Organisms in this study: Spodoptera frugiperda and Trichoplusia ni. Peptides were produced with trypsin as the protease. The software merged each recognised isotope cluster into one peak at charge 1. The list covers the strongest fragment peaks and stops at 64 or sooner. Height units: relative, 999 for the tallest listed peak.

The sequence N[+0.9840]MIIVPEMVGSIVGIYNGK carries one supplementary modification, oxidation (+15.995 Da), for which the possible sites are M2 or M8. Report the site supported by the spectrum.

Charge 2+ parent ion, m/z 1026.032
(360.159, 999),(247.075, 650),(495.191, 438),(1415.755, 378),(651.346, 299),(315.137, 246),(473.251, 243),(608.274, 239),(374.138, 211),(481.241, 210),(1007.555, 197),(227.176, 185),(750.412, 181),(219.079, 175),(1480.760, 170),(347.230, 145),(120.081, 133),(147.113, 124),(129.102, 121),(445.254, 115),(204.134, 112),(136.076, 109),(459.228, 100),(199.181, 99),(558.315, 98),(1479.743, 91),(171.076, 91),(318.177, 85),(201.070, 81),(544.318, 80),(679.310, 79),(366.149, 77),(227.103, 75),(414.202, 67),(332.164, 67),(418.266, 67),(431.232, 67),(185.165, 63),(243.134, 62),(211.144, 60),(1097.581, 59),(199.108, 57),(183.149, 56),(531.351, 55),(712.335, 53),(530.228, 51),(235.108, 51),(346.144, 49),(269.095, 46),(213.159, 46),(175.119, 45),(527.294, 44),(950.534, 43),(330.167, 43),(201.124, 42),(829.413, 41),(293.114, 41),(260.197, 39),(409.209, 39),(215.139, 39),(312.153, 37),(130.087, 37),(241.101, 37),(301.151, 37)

Site assignment: M8 (N[+0.9840]MIIVPEM[+15.9949]VGSIVGIYNGK). The ions b2 at 247.075, b3 at 360.159 and y14 at 1479.743 fit M8 and not M2.

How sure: 98%
Assignments: 147.113: y1 +K, 204.134: y2 +G, 318.177: y3 +N, 481.241: y4 +Y, 651.346: y6 +GI, 750.412: y7 +V, 950.534: y9 +SI, 1007.555: y10 +G, 1479.743: y14, 247.075: b2 +N[+0.9840]M, 360.159: b3 +I, 129.102: y1-H2O, 130.087: y1-NH3, 301.151: y3-NH3, 1415.755: y14-CH4SO, 219.079: a2, 332.164: a3, 185.165: int IV-CO, 199.108: int PE-CO, 199.181: int II-CO, 201.124: int SI, 213.159: int IV, 227.103: int PE, 227.176: int II, 374.138: int PEM[+15.9949], 530.228: int PEM[+15.9949]VG, 136.076: Imm-Y